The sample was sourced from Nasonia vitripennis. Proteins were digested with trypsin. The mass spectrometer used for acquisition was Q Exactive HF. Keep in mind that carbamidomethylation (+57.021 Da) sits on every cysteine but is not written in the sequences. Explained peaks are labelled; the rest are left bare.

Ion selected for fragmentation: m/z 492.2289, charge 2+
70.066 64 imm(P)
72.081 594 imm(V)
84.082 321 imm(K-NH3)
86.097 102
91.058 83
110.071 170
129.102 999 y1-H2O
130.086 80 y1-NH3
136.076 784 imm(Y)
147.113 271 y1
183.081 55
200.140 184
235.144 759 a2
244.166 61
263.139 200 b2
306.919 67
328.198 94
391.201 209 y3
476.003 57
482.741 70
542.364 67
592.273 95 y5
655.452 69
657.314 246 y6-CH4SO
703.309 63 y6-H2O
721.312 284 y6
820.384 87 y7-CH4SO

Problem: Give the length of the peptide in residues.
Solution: Residues: 8.

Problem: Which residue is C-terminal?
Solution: K (lysine).

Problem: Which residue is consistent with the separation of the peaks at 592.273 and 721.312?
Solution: The residue mass of glutamate (E) is 129.043, which matches the gap of 129.039.

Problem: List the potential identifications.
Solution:
- VYENSPM(ox)K, 0.99

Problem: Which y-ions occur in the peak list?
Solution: y1, y3, y5 and y6.